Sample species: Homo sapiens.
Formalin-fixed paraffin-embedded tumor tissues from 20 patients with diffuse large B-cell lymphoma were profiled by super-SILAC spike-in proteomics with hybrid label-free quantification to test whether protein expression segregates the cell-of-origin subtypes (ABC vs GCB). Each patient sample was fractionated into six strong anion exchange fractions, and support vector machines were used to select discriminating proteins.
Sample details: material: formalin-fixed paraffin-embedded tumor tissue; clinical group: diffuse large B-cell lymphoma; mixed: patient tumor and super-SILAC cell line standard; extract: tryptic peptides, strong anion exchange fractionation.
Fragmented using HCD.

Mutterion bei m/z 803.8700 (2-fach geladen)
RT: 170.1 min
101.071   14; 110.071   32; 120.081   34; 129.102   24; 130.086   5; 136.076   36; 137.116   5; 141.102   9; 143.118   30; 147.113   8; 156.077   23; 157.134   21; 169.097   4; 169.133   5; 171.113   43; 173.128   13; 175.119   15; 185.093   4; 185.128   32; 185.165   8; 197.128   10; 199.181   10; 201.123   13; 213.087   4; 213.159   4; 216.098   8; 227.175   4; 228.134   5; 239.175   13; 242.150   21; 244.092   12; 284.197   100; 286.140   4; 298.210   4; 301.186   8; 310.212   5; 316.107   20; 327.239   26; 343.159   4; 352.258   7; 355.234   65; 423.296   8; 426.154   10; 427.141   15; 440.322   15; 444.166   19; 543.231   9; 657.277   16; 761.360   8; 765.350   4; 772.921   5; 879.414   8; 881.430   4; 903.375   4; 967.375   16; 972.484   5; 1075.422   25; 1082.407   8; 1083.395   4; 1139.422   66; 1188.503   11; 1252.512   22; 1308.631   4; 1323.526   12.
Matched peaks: 156.077 y1; 316.107 y2; 444.166 y3; 543.231 y4; 657.277 y5; 967.375 y7; 1082.407 y8; 1139.422 y9; 1252.512 y10; 171.113 b2; 284.197 b3; 355.234 b4; 426.154 y3-H2O; 427.141 y3-NH3; 903.375 y7-CH4SO; 1075.422 y9-CH4SO; 1188.503 y10-CH4SO; 143.118 a2; 327.239 a4; 157.134 internal LA-CO; 185.128 internal LA; 199.181 internal LL-CO; 227.175 internal LL; 228.134 internal VQ; 242.150 internal ALG; 286.140 internal LGD; 298.210 internal LLA; 101.071 imm(Q); 110.071 imm(H); 136.076 imm(Y)
Rank 1: GLLALGDYM[Oxidation]NVQC[Carbamidomethyl]H
How sure: 0.99
Mods: oxidation on M9 and carbamidomethylation on C13; Molecular formula: C68H107N19O22S2; Explained intensity: 71%; Bond coverage: 11 of 13; Source protein: Eukaryotic initiation factor 4A-III (EIF4A3, P38919); Protein positions: 125-138; Neutral mass: 1605.725 Da